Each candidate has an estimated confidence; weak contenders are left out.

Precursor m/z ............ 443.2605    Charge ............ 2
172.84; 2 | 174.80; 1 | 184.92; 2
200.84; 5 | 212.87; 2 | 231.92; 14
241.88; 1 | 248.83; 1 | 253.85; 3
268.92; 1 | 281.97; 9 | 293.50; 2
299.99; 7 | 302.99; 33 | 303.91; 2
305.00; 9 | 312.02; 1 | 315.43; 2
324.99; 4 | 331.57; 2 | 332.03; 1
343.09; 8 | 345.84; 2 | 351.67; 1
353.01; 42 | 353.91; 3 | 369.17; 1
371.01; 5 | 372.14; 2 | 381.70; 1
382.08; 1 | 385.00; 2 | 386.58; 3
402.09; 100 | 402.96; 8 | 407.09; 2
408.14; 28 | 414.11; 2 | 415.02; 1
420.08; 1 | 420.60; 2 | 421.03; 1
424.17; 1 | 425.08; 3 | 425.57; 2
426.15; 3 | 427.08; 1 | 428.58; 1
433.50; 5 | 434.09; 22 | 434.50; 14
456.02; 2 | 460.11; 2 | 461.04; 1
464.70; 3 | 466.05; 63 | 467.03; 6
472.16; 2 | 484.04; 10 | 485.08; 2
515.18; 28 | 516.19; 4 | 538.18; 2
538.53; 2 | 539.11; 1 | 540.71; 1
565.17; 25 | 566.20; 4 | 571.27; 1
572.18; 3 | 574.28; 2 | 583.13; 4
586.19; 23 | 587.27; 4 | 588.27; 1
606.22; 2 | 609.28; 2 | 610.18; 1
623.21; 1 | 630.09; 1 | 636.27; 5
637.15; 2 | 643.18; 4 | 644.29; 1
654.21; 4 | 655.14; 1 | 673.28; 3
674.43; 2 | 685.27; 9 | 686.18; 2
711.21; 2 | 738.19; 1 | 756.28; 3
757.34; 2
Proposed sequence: EAVAIVAGR
Certainty: 50%
Next best: EAVALVAGR, probability 50%
These differ only by I and L, which have the same mass.
Precursor neutral mass: 884.506 Da
Explained peaks under the best match: 231.92: y2, 302.99: y3, 402.09: y4, 515.18: y5, 586.19: y6, 293.50: y6^2, 685.27: y7, 343.09: y7^2, 756.28: y8, 200.84: b2, 299.99: b3, 371.01: b4, 484.04: b5, 583.13: b6, 654.21: b7, 281.97: b3-18, 353.01: b4-18, 466.05: b5-18, 565.17: b6-18, 636.27: b7-18, 434.09: parent-18^2, 353.91: b4-18 isotope, 402.96: y4 isotope, 467.03: b5-18 isotope, 485.08: b5 isotope, 516.19: y5 isotope, 566.20: b6-18 isotope, 587.27: y6 isotope, 637.15: b7-18 isotope, 655.14: b7 isotope, 686.18: y7 isotope, 757.34: y8 isotope

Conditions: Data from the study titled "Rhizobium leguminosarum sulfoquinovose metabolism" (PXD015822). Sample species: Rhizobium cf. leguminosarum. The study examines how Rhizobium leguminosarum metabolises sulfoquinovose by comparing whole-cell proteomes of cultures grown with and without sulfoquinovose. Five biological replicates per growth condition were analysed by label-free quantification. Conditions of this sample: material: whole cell lysate; treatment: sulfoquinovose. enzyme=trypsin. Instrument: LTQ Orbitrap Elite, CID. Fragment tolerance: 0.5 m/z.